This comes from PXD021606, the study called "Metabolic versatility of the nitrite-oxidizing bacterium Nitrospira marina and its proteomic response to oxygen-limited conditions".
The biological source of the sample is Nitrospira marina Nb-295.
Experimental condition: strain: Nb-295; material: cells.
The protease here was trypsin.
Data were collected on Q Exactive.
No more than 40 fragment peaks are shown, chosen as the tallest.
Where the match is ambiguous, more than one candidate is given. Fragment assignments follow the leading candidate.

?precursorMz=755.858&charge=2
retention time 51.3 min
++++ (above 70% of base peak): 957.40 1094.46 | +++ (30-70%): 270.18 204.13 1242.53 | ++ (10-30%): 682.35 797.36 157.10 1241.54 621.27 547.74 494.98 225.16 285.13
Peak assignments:
* 204.13 = y2+
* 797.36 = y8+
* 957.40 = y9+
* 1094.46 = y10+
* 547.74 = y10++
* 1241.54 = y11+
* 621.27 = y11++
* 157.10 = b2+
* 270.18 = b3+
* 285.13 = int. FH
Likeliest peptide: GVLFHC[Carbamidomethyl]DATQGVGK, carrying a sodium ion in place of a proton (+21.982 Da) at an undetermined site
Certainty: 0.40
Precursor neutral mass: 1509.701 Da